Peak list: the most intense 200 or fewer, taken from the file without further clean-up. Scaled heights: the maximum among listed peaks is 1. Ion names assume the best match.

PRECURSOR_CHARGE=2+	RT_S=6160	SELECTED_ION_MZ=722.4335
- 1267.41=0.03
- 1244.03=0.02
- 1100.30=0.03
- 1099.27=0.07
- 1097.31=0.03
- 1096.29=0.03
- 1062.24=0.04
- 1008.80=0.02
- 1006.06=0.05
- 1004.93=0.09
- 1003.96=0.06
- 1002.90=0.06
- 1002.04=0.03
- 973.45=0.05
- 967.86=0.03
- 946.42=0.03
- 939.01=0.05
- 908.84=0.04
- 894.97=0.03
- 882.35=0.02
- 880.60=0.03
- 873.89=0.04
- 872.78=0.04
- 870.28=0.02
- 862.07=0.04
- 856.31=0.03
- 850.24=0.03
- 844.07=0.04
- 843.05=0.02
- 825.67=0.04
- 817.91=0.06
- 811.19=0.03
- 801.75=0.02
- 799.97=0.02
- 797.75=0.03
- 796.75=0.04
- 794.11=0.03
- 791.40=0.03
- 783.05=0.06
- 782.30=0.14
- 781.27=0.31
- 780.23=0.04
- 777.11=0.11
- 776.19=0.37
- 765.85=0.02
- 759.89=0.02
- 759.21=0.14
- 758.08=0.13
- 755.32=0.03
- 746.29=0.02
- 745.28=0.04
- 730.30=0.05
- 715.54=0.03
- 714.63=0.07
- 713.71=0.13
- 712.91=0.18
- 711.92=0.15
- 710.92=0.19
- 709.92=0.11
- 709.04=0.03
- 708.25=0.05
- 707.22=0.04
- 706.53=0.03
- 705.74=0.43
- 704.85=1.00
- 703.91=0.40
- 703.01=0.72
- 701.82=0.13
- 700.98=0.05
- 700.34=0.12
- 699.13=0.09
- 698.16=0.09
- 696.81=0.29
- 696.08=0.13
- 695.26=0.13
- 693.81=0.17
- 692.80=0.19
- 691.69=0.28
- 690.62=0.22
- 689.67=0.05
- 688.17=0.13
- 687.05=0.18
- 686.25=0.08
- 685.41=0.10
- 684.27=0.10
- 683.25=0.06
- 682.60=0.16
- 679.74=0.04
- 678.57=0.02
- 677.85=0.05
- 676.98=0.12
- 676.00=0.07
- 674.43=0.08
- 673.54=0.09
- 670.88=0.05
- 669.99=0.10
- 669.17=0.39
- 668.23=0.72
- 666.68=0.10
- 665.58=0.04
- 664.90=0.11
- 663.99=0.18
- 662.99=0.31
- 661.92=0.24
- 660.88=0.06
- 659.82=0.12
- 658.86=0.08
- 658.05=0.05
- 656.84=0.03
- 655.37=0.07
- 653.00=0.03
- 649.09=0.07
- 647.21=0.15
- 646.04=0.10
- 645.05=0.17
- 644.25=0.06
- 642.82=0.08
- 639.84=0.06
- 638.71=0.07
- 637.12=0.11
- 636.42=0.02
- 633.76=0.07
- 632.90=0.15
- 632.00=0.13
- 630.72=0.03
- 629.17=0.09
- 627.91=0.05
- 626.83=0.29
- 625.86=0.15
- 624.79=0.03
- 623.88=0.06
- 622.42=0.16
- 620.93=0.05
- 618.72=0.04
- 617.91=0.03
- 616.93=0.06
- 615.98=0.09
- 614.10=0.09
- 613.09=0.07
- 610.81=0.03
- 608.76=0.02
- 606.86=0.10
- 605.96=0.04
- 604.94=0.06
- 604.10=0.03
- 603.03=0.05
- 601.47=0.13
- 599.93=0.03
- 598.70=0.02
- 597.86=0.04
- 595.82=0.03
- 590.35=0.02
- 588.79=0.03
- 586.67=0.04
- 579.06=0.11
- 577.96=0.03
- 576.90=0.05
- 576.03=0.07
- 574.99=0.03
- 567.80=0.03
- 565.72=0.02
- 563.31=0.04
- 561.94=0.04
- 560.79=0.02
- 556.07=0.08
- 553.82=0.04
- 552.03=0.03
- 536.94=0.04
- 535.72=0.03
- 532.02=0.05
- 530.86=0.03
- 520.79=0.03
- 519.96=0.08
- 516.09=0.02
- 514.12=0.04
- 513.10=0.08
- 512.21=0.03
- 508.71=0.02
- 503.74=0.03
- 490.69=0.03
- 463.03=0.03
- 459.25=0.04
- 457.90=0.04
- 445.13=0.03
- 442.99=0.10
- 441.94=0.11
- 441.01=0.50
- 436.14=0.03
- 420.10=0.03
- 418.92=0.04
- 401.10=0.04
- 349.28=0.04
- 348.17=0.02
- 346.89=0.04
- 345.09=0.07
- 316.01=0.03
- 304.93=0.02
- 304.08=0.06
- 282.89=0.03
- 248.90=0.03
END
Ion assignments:
345.09 y(3) +LGR
668.23 y(6) +PLI
781.27 y(7) +L
622.42 y(11)++
463.03 b(4)
662.99 b(6) +SL
776.19 b(7) +L
532.02 b(5)-H2O
645.05 b(6)-H2O
669.17 y(6) 13C
777.11 b(7) 13C
782.30 y(7) 13C
Hits:
  SLFDSLLPLILGR 90%
PTMs: none; Chemical formula: C68H114N16O18; Precursor error: +1.9 ppm; Bond coverage: 5 of 12; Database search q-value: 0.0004; Order not shown by the fragments: S1-L2, F3-D4, S5-L6, P8-I10, L11-R13

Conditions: The protease here was trypsin. Precursors were fragmented using CID. The fragment scans are low resolution (about ±0.5 m/z).